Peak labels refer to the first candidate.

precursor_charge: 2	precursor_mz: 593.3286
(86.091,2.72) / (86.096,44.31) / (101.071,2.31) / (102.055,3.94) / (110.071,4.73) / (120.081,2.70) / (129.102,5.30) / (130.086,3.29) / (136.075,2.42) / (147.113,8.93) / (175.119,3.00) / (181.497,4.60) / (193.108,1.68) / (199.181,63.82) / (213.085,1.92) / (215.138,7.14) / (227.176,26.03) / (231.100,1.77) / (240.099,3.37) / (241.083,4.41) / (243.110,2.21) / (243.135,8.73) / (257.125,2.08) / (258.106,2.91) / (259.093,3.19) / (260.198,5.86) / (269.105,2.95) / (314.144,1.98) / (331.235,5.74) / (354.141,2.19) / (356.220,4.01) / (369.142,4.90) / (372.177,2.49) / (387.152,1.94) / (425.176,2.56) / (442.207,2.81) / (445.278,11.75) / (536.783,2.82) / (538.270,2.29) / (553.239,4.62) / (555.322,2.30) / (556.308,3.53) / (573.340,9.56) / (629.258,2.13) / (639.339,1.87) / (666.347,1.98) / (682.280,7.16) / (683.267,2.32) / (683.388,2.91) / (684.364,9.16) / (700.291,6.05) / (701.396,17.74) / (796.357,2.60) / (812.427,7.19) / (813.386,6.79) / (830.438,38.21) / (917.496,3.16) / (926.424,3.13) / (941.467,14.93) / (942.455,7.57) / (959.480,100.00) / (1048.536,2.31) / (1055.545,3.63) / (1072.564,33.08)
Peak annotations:
imm L/I	86.10
imm Q	101.07
imm E	102.06
y1-H2O	129.10
y1-NH3	130.09
y1	147.11
a2	199.18
internal LE-CO	215.14
b2	227.18
internal EE-CO	231.10
internal EE-H2O	241.08
internal QN	243.11
internal LE	243.14
internal QQ	257.13
internal EE	259.09
y2	260.20
internal QNA	314.14
y3	331.24
b3	356.22
internal EEQ-H2O	369.14
internal LEE	372.18
internal EEQ	387.15
internal QQNA	442.21
y4	445.28
y9 2+	536.78
y5-NH3	556.31
y5	573.34
y6-NH3	684.36
y6	701.40
y7-H2O	812.43
y7	830.44
y8-H2O	941.47
y8-NH3	942.46
y8	959.48
y9-NH3	1055.55
y9	1072.56
Top candidate: ILEEQQNALK
Confidence: high
Chemical formula: C51H88N14O18
Theoretical neutral mass: 1184.6401 Da
Precursor error: +2.1 ppm
Explained intensity: 84%
Observed mass: 1184.643 Da
Residues the ladder does not order: none

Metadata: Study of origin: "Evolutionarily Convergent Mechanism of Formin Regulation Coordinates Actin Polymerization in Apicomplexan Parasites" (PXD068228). Sample organism: Toxoplasma gondii ME49. The sample: strain: ME49; extract: in-gel tryptic digest. The protease here was trypsin. MS instrument: Orbitrap Eclipse.